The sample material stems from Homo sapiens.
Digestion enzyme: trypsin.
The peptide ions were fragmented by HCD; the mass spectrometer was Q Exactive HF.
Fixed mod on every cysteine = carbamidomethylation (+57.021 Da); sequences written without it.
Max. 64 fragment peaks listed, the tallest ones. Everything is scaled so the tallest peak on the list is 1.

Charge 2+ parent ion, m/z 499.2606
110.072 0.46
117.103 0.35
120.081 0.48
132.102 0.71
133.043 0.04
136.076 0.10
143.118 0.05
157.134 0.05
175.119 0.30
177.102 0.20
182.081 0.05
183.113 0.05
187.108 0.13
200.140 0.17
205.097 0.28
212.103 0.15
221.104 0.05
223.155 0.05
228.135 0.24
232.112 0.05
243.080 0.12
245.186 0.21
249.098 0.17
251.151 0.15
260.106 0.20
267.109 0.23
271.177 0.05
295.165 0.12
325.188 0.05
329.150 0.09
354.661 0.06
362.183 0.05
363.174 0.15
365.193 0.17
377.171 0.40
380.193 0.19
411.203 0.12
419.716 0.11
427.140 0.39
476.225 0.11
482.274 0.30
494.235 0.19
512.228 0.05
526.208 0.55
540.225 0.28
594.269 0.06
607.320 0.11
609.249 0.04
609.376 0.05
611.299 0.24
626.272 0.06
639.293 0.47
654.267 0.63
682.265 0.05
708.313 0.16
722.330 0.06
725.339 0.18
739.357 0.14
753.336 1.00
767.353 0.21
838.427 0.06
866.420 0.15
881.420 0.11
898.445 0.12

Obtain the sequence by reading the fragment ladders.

In neutral form, the 2+ precursor at m/z 499.2606 has a mass of 996.507 Da.

With water plus a proton (19.018) as the starting point, the y ladder from the C-terminus reads:
y1 132.102: +113.084 = L/I
y2 245.186: +113.084 = L/I
y? 609.376: +364.190 = an unresolved gap
y? 898.445: +289.069 = a gap (could be C(+57.02) + E, in either order)
Subtracting the last y ion from MH+: 99.07 = V

The b series goes from the N-terminus, and its starting value is a proton (1.007):
b2 260.106: +259.099 = a gap (could be C(+57.02) + V, or M + Q, in either order)
b4 526.208: +266.102 = a gap (could be E + H, in either order)
b5 639.293: +113.085 = L/I
b6 753.336: +114.043 = N
b7 866.420: +113.084 = L/I
Remainder from the last b ion to MH+ minus water: 113.08 = L/I

b 260.106 plus y 898.445 differs from the neutral mass plus two protons by 160.03 = C(+57.02)
b 260.106 plus y 609.376 differs from the neutral mass plus two protons by 129.04 = E
b 526.208 plus y 609.376 differs from the neutral mass plus two protons by 137.06 = H

Peptide match VCEHLNLL; calc. mass 996.506 Da. Note that the steps do not separate L from I.

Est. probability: 0.99
Identified fragments: 132.102: y1 | 245.186: y2 | 609.376: y5 | 898.445: y7 | 260.106: b2 | 526.208: b4 | 639.293: b5 | 753.336: b6 | 377.171: b6++ | 866.420: b7 | 881.420: y7-NH3 | 232.112: a2 | 611.299: a5 | 725.339: a6 | 838.427: a7 | 362.183: EHL-H2O internal | 365.193: HLN internal | 380.193: EHL internal | 427.140: CEH internal | 494.235: EHLN internal | 540.225: CEHL internal | 110.072: imm. H | 133.043: imm. C(cam)